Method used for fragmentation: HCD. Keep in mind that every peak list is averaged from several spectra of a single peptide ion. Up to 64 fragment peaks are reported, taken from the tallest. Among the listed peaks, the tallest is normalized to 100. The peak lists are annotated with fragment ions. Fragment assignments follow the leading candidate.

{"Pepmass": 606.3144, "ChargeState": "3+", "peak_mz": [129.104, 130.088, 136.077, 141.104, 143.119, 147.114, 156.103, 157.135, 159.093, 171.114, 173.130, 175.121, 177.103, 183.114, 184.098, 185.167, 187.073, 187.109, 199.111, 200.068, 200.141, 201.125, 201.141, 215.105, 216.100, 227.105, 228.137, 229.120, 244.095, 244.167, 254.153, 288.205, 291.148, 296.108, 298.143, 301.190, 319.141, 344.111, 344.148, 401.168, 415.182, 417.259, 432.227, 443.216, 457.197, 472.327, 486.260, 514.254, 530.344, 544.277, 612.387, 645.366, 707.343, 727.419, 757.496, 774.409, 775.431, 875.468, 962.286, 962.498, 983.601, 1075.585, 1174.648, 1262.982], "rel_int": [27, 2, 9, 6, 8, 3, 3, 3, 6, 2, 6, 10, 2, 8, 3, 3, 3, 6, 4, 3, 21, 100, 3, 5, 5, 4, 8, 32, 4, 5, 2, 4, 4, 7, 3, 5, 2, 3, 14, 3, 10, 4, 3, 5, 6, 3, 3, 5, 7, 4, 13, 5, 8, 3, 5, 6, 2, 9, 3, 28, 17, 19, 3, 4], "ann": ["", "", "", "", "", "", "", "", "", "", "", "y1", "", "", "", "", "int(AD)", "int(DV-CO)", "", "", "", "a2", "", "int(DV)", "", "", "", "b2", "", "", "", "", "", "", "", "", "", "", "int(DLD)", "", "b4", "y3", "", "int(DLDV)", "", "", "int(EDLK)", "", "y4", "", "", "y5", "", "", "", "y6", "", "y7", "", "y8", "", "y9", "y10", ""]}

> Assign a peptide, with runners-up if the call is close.
DLADLDVLSTEDLKNR (confident, 99%)

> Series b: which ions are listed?
b2 and b4.